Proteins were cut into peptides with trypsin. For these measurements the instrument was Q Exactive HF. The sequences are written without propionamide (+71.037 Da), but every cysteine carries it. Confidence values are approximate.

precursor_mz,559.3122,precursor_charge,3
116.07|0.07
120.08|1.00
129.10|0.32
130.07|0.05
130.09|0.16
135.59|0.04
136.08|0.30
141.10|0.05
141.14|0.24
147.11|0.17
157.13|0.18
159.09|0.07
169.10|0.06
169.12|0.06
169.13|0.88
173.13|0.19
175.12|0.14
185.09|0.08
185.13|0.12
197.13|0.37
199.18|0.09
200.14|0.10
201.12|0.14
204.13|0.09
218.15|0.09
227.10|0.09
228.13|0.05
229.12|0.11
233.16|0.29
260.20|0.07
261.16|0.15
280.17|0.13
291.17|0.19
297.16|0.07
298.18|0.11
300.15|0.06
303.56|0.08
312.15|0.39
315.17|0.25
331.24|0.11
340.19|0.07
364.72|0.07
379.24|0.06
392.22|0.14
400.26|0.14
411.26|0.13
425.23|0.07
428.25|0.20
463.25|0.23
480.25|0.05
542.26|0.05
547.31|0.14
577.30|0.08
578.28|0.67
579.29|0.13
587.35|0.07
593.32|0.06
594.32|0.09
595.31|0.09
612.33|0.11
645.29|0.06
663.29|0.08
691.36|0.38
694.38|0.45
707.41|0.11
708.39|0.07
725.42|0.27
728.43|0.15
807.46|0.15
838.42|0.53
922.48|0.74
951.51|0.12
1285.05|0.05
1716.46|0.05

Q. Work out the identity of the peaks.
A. imm F = 120.08 | y1-18 = 129.10 | y1-17 = 130.09 | y1 = 147.11 | a2 = 173.13 | int. PS = 185.09 | int. NI-28 = 200.14 | b2 = 201.12 | y2 = 204.13 | int. NI = 228.13 | int. LD = 229.12 | int. IF-28 = 233.16 | int. IF = 261.16 | int. IPS-18 = 280.17 | y3 = 291.17 | b3-18 = 297.16 | int. IPS = 298.18 | int. LDA = 300.15 | b3 = 315.17 | y4 = 392.22 | a4 = 400.26 | int. IPSL = 411.26 | b4 = 428.25 | y5 = 463.25 | y6 = 578.28 | b6-18 = 594.32 | b6-17 = 595.31 | b6 = 612.33 | y7 = 691.36 | b7-18 = 707.41 | b7-17 = 708.39 | b7 = 725.42 | y8 = 838.42 | y9 = 951.51

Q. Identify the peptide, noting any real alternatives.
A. ISNIPSLIFLDATSGK
ID confidence: 0.99

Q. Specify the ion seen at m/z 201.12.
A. For m/z 201.12, the assignment is b2: the first 2 residues (IS), charge 1+.

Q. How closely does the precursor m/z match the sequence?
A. Error in ppm: -2.7 (calculated m/z 559.3137).